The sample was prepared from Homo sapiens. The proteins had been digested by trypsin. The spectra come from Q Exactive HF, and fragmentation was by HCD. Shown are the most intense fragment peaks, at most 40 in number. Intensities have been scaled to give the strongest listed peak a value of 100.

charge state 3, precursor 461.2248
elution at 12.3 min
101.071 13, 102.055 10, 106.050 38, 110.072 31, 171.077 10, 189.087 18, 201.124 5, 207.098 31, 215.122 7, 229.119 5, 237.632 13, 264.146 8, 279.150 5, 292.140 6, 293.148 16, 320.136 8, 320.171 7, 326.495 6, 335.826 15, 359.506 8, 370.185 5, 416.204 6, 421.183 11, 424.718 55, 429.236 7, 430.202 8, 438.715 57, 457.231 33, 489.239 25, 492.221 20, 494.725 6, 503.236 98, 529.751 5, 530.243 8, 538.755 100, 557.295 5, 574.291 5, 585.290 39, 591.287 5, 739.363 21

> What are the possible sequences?
RYHQPGHEAVTS (firm, 99%)

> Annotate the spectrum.
101.071 [immonium Q]; 102.055 [immonium E]; 106.050 [y1+]; 110.072 [immonium H]; 189.087 [y2-H2O+]; 201.124 [VT internal]; 207.098 [y2+]; 229.119 [b3++]; 292.140 [PGH internal]; 293.148 [b4++]; 320.171 [b2+]; 370.185 [b6++]; 421.183 [PGHE internal]; 429.236 [a3+]; 430.202 [b7-NH3++]; 438.715 [b7++]; 457.231 [b3+]; 492.221 [PGHEA internal]; 494.725 [b8-NH3++]; 503.236 [b8++]; 529.751 [b9-H2O++]; 530.243 [b9-NH3++]; 538.755 [b9++]; 557.295 [a4+]; 585.290 [b4+]; 591.287 [PGHEAV internal]; 739.363 [b6+]

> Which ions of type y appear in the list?
y1 and y2.

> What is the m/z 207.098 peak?
The m/z 207.098 peak is y2+, meaning the last 2 residues (TS), charge 1+.

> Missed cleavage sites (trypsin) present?
n = 1; after R1.